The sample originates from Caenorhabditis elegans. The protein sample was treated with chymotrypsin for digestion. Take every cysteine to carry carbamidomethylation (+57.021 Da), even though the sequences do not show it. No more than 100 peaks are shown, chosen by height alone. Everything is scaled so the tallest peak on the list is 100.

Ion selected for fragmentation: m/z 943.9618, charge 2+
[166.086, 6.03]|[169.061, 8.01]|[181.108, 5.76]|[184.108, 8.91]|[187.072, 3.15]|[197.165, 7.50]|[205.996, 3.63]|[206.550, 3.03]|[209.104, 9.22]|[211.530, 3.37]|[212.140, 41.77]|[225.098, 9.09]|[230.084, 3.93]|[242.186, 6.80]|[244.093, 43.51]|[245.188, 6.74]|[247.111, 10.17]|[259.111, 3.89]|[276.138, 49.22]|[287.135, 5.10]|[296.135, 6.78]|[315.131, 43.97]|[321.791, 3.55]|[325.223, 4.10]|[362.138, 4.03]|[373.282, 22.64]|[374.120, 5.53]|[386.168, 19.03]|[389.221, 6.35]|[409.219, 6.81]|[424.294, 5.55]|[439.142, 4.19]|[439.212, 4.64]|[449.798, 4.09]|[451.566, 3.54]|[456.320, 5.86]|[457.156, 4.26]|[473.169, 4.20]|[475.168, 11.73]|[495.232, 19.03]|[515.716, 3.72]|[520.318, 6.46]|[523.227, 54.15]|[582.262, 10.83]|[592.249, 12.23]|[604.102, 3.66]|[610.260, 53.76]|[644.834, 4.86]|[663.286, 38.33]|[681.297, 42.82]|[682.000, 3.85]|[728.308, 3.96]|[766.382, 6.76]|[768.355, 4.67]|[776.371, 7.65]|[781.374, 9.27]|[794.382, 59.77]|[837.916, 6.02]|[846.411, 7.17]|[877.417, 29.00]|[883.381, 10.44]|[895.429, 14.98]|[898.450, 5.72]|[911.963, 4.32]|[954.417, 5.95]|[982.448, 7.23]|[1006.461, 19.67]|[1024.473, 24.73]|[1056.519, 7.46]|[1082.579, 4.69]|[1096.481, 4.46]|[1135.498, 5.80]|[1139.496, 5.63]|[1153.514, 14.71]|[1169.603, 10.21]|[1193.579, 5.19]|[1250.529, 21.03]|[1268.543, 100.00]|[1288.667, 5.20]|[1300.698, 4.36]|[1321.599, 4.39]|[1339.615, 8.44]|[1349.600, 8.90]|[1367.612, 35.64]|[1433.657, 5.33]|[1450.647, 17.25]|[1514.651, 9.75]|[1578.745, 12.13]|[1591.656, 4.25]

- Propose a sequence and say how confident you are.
  (+42.01)-SGGAAHSALTEEDVM(+15.99)KLL (high, 99%)

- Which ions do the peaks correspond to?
  b13 1268.543, b9 794.382, b6 523.227, b7 610.260, internal M(+15.99)K 276.138, b4 315.131, b3 244.093, b8 681.297, b8-H2O 663.286, b14 1367.612, b10-H2O 877.417, b11 1024.473, y3 373.282, b13-H2O 1250.529, b11-H2O 1006.461, b5 386.168, a6 495.232, b15-CH4SO 1450.647, b10 895.429, b12 1153.514, b7-H2O 592.249, b16-CH4SO 1578.745, internal TEED 475.168, a7 582.262, internal VM(+15.99) 247.111, b15 1514.651, internal AH 209.104, internal HS 225.098, b14-H2O 1349.600, a14 1339.615, b2-H2O 169.061, b9-H2O 776.371, internal HSAL 409.219, internal KL 242.186, internal AHS 296.135, a9 766.382, y2 245.188, y4 520.318, internal M(+15.99)KL 389.221, y4-CH4SO 456.320, b12-H2O 1135.498, internal AH-CO 181.108, internal EED 374.120, a4 287.135, b10-H2O++ 439.212, y12-CH4SO 1300.698, parent-CH4SO++ 911.963, internal DVM(+15.99) 362.138, b2 187.072

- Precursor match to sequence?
  The expected m/z is 943.9618, making the error -0.1 ppm.

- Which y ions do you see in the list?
  y2, y3 and y4.

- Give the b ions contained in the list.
  b2, b3, b4, b5, b6, b7, b8, b9, b10, b11, b12, b13, b14 and b15.